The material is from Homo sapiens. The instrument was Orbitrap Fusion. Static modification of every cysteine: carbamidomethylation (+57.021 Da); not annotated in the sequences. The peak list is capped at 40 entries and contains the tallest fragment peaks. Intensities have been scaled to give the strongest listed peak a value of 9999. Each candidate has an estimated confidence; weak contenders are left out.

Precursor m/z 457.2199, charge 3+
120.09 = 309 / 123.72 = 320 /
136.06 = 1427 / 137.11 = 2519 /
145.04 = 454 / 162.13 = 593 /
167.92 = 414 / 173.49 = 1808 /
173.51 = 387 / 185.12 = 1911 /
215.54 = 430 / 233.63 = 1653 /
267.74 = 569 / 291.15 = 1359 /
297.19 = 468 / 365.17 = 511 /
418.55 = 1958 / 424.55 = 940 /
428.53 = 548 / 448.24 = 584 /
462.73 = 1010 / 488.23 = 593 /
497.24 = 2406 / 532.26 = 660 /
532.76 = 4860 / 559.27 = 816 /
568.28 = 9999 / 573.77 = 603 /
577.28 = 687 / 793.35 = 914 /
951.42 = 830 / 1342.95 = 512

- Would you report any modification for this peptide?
  Yes, a heavy SILAC label on K1, phosphorylation on S4, a heavy SILAC label on R9 and a heavy SILAC label on R11.

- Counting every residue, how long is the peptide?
  Length: 11 residues.

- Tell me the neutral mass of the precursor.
  (m/z − 1.00728) × 3 = 1368.638 Da.

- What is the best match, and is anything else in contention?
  {"K[+8.0142]AAS[+79.9663]LTEDR[+10.0083]DR[+10.0083]": "highly likely, 95%"}

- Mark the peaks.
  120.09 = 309 ? / 123.72 = 320 ? /
136.06 = 1427 ? / 137.11 = 2519 ? /
145.04 = 454 ? / 162.13 = 593 ? /
167.92 = 414 ? / 173.49 = 1808 ? /
173.51 = 387 ? / 185.12 = 1911 y1 /
215.54 = 430 ? / 233.63 = 1653 y3^2 /
267.74 = 569 ? / 291.15 = 1359 y4^2 /
297.19 = 468 ? / 365.17 = 511 ? /
418.55 = 1958 ? / 424.55 = 940 p-H3PO4^3 /
428.53 = 548 ? / 448.24 = 584 y3-H2O /
462.73 = 1010 y7^2 / 488.23 = 593 ? /
497.24 = 2406 y8-H3PO4^2 / 532.26 = 660 ? /
532.76 = 4860 y9-H3PO4^2 / 559.27 = 816 ? /
568.28 = 9999 y10-H3PO4^2 / 573.77 = 603 ? /
577.28 = 687 ? / 793.35 = 914 ? /
951.42 = 830 ? / 1342.95 = 512 ?

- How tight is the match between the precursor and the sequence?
  Error in ppm: -1.0 (calculated m/z 457.2204).

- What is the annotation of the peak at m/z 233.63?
  For m/z 233.63, the assignment is y3^2: the last 3 residues (RDR), charge 2+.